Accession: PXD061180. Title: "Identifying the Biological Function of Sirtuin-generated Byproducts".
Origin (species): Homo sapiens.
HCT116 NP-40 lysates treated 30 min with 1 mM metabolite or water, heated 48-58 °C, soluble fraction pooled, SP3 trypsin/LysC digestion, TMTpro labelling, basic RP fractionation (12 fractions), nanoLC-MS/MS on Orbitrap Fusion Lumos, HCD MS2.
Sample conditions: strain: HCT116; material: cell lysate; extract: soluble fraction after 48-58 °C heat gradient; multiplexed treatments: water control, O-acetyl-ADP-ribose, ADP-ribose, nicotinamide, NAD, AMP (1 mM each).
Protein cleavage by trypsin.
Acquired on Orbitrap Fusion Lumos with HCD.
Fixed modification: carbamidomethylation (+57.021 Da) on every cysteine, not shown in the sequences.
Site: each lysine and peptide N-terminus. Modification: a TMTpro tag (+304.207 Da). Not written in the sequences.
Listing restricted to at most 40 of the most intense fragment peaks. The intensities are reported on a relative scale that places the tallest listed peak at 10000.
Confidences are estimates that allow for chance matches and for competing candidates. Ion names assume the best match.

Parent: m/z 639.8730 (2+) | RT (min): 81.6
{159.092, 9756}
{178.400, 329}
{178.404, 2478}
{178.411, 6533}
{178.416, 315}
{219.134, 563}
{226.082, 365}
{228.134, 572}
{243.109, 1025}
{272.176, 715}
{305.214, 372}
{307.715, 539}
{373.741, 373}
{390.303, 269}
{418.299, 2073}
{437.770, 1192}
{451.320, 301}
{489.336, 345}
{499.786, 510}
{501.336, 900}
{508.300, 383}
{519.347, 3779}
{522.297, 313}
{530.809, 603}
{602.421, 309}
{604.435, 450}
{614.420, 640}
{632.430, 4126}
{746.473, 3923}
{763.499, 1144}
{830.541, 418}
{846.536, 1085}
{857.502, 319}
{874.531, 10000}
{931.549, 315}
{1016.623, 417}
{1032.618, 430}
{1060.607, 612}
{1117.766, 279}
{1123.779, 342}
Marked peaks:
219.134 → y2
418.299 → b1
519.347 → b2
632.430 → b3
746.473 → b4
874.531 → b5
1060.607 → b6
501.336 → b2-H2O
614.420 → b3-H2O
857.502 → b5-NH3
390.303 → a1
604.435 → a3
846.536 → a5
1032.618 → a6
228.134 → internal IN
243.109 → internal NQ
159.092 → immonium W
305.214 → cleaved tag
Proposed peptides:
1. LTINQWIS - 99%
PTMs: only the fixed ones
Elemental formula: C53[13C]7H96N12[15N]2O16
Precursor error: +0.8 ppm
Bonds covered: 6 of 7
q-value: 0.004
From protein: Antithrombin-III (SERPINC1, P41361)
Residues: 217-224
Precursor neutral mass: 1277.731 Da